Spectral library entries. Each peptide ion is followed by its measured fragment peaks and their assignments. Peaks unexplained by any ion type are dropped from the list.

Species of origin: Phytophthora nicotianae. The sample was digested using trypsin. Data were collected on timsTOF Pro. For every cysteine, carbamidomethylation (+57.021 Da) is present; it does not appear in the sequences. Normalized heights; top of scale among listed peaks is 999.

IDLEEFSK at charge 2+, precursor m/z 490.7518
867.413 / 999 [y7]
752.384 / 583 [y6]
639.303 / 248 [y5]
510.262 / 85 [y4]
849.406 / 83 [y7-H2O]
980.500 / 54 [precursor]
621.291 / 43 [y5-H2O]
381.215 / 19 [y3]
Confidence: 99%

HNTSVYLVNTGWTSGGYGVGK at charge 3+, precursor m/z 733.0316
825.411 / 999 [y9]
815.407 / 711 [b7]
914.479 / 678 [b8]
724.364 / 487 [y8]
1168.578 / 394 [b11-H2O]
702.322 / 389 [b6]
1068.520 / 351 [y11]
1473.718 / 271 [b13]
1372.664 / 228 [b12]
637.331 / 205 [y7]
1011.493 / 175 [y10]
1283.614 / 163 [y13]
539.257 / 163 [b5]
1028.514 / 157 [b9]
728.859 / 135 [b13-NH3^2]
1894.898 / 104 [b18]
506.240 / 102 [y10^2]
1129.561 / 97 [b10]
807.414 / 89 [y9-H2O]
1169.564 / 84 [y12]
677.829 / 75 [b12-H2O^2]
580.316 / 73 [y6]
565.283 / 69 [b10^2]
593.795 / 67 [b11^2]
Confidence: 99%